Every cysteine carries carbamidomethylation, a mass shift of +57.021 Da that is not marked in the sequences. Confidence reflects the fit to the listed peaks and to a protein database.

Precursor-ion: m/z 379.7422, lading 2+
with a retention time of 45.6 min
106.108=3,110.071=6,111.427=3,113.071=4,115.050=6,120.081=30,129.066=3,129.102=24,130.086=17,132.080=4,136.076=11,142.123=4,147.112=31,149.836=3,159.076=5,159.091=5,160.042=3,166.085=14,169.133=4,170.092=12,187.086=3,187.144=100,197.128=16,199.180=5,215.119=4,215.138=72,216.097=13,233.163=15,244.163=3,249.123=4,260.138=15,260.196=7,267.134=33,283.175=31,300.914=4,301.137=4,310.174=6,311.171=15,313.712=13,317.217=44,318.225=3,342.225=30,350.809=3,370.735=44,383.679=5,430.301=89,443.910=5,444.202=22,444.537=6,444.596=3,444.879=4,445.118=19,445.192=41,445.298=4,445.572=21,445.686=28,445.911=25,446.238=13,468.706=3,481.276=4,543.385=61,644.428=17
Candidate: GGTLLGLK
Confidence: 99%
Competing matches: none
PTMs: none | Calculated mass: 757.4698 Da | Mass error: +0.1 ppm | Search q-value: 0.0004 | Observed mass: 757.470 Da | Specificity: one end was not made by the enzyme | Order taken from the database: none
Assignments:
mz,ion
430.30,y4
543.39,y5
370.74,prec-18^2
317.22,y3
147.11,y1
342.23,y7-18^2
129.10,y1-18
130.09,y1-17
644.43,y6
311.17,b4-18
216.10,b3
313.71,y6-18^2
260.20,y2
115.05,b2
481.28,b6-18

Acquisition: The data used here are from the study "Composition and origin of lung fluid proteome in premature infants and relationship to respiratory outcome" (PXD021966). Sampled organism(s): Homo sapiens. Sample conditions: material: tracheal aspirate; clinical group: intubated premature infant with lung injury. Digestion: trypsin. The peptide ions were fragmented by HCD; the mass spectrometer was Q Exactive.